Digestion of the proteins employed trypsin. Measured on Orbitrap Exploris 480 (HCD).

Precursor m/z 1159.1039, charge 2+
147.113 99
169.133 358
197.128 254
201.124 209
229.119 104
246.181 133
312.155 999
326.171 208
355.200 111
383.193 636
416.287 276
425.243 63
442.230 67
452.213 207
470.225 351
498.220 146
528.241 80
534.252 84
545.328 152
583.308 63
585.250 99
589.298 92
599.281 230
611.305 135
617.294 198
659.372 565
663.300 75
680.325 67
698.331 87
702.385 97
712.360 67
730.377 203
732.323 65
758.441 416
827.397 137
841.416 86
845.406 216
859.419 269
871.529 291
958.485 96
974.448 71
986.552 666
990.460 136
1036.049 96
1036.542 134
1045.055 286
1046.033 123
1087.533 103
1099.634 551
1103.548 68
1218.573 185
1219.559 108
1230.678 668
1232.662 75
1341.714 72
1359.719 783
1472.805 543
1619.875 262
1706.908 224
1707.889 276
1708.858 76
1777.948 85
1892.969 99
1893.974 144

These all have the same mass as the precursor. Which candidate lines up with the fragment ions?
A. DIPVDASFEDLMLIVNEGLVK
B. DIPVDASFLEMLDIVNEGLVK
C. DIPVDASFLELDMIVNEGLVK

The answer is B.

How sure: confident
Peak labels: 147.113 (y(1)), 169.133 (internal-PV-CO), 197.128 (internal-PV), 201.124 (a(2)), 229.119 (b(2)), 246.181 (y(2)), 312.155 (internal-PVD), 326.171 (b(3)), 383.193 (internal-PVDA), 416.287 (y(4)), 425.243 (b(4)), 442.230 (internal-DIVN), 470.225 (internal-PVDAS), 545.328 (y(5)), 583.308 (a(6)), 611.305 (b(6)), 617.294 (internal-PVDASF), 659.372 (y(6)), 680.325 (b(7)-H2O), 698.331 (b(7)), 758.441 (y(7)), 827.397 (b(8)-H2O), 845.406 (b(8)), 871.529 (y(8)), 958.485 (b(9)), 986.552 (y(9)), 1036.049 (y(19)-H2O^2), 1036.542 (y(19)-NH3^2), 1045.055 (y(19)^2), 1087.533 (b(10)), 1099.634 (y(10)), 1218.573 (b(11)), 1230.678 (y(11)), 1341.714 (y(12)-H2O), 1359.719 (y(12)), 1472.805 (y(13)), 1619.875 (y(14)), 1706.908 (y(15)), 1777.948 (y(16)), 1892.969 (y(17)), 1893.974 (y(17) isotope)